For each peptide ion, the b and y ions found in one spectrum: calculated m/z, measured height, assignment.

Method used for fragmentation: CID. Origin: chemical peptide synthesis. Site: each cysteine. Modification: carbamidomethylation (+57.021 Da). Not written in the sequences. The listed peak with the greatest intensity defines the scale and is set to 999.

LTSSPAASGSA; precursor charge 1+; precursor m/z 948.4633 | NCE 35
392.178  45 y5
463.215  23 y6
486.256  23 b5
557.293  170 b6
560.267  999 y7
628.330  295 b7
647.299  159 y8
715.362  204 b8
734.332  216 y9
772.384  272 b9
859.416  942 b10

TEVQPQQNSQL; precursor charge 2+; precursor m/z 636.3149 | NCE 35
231.098  180 b2
260.160  20 y2
330.166  220 b3
347.193  60 y3
458.225  649 b4
461.235  100 y4
555.277  10 b5
589.294  80 y5
683.336  170 b6
811.394  150 b7
814.405  999 y7
925.437  70 b8
942.464  140 y8
1012.469  30 b9

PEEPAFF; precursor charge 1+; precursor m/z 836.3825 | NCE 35
313.155  140 y2
356.145  220 b3
384.192  20 y3
453.198  30 b4
481.245  739 y4
524.235  170 b5
610.287  100 y5
671.304  999 b6

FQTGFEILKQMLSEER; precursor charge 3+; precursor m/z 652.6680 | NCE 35
276.134  90 b2
304.162  20 y2
377.182  20 b3
382.684  20 y6++
433.204  20 y3
510.761  20 y8++
520.236  100 y4
567.303  30 y9++
581.272  20 b5
623.845  20 y10++
633.320  80 y5
688.366  30 y11++
710.314  20 b6
718.884  40 b12++
761.900  30 y12++
764.361  30 y6
790.411  190 y13++
823.398  10 b7
840.935  999 y14++
892.419  30 y7
904.964  20 y15++
936.483  20 b8
1064.578  10 b9

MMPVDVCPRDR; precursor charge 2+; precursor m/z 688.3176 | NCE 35
263.088  10 b2
290.146  20 y2
352.169  30 y5++
360.141  20 b3
401.703  450 y6++
446.247  20 y3
459.209  50 b4
508.751  30 y8++
543.300  90 y4
557.277  999 y9++
574.236  100 b5
601.262  60 b10++
622.797  120 y10++
673.305  130 b6
703.330  60 y5
802.399  150 y6
833.335  30 b7
917.426  50 y7
930.388  20 b8
1016.494  40 y8
1086.489  40 b9
1113.547  60 y9
1201.516  310 b10

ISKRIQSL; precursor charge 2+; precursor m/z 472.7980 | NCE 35
201.123  60 b2
219.134  90 y2
329.218  40 b3
347.193  10 y3
363.735  80 b6++
372.740  220 y6++
407.251  200 b7++
416.256  999 y7++
485.319  50 b4
598.404  70 b5
616.378  100 y5
726.462  180 b6
744.473  140 y6
813.494  40 b7
831.505  150 y7

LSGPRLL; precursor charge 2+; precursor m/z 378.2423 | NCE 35
132.102  20 y1
201.123  380 b2
245.186  10 y2
258.145  10 b3
278.184  90 y5++
312.695  60 b6++
321.700  30 y6++
355.198  50 b4
498.340  100 y4
511.299  20 b5
555.361  999 y5
624.383  80 b6
642.393  290 y6

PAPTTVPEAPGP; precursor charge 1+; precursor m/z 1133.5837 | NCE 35
341.182  50 y4
367.198  10 b4
567.314  819 b6
664.366  30 b7
666.346  30 y7
767.393  30 y8
793.409  90 b8
864.446  999 b9
961.499  30 b10
965.494  220 y10
1018.520  360 b11
1036.531  420 y11

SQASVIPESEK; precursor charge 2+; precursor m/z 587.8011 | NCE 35
216.098  350 b2
276.155  20 y2
287.135  190 b3
363.187  170 y3
374.167  90 b4
401.221  10 y7++
444.737  10 y8++
473.235  270 b5
480.256  20 y9++
492.230  40 y4
544.285  20 y10++
683.372  20 b7
702.367  969 y6
801.435  260 y7
812.415  30 b8
888.467  539 y8
899.447  10 b9
959.504  999 y9
1028.490  40 b10

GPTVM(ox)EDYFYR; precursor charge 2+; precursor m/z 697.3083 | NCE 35
256.129  80 b3
338.182  90 y2
355.198  70 b4
485.251  250 y3
502.233  60 b5
520.213  120 y7++
569.747  140 y8++
620.271  200 y9++
631.276  50 b6
648.314  310 y4
668.798  190 y10++
746.303  80 b7
763.341  210 y5
892.384  410 y6
909.366  70 b8
1039.419  999 y7
1056.434  40 b9
1138.487  200 y8
1219.498  30 b10
1239.535  100 y9

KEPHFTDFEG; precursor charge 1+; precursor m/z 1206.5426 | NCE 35
492.257  30 b4
639.325  70 b5
715.293  40 y6
740.373  40 b6
852.352  100 y7
855.400  220 b7
949.405  999 y8
1002.468  180 b8
1078.448  50 y9
1131.510  370 b9

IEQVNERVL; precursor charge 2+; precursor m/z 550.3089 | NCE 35
231.170  30 y2
243.134  151 b2
371.193  182 b3
387.271  151 y3
429.246  636 y7++
435.227  151 b7++
470.261  121 b4
484.762  999 b8++
493.767  394 y8++
516.314  394 y4
584.304  91 b5
630.357  303 y5
713.346  61 b6
729.425  182 y6
857.484  303 y7
869.448  91 b7
968.516  30 b8

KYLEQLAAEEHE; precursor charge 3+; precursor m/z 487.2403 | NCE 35
148.060  30 y1
272.106  20 y4++
285.119  20 y2
292.166  10 b2
307.624  190 y5++
331.679  100 b5++
343.143  270 y6++
388.221  450 b6++
399.685  80 y7++
405.250  70 b3
414.162  140 y3
423.740  729 b7++
459.258  300 b8++
463.714  30 y8++
523.779  150 b9++
528.236  20 y9++
534.292  60 b4
543.205  340 y4
588.301  40 b10++
614.242  999 y5
656.830  260 b11++
662.351  290 b5
666.309  30 y11++
685.279  410 y6
775.435  300 b6
798.363  50 y7
846.472  120 b7
917.509  20 b8

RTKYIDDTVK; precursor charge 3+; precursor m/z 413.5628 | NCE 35
129.582  140 b2++
147.113  250 y1
231.632  20 y4++
246.181  50 y2
258.156  90 b2
275.161  350 b4++
331.703  340 b5++
345.687  100 y6++
347.229  350 y3
386.251  579 b3
389.216  300 b6++
427.219  120 y7++
446.730  430 b7++
462.256  260 y4
491.266  20 y8++
497.254  130 b8++
546.788  160 b9++
549.314  210 b4
577.283  999 y5
662.398  60 b5
690.367  340 y6
777.425  60 b6
853.430  60 y7
892.452  50 b7
993.500  20 b8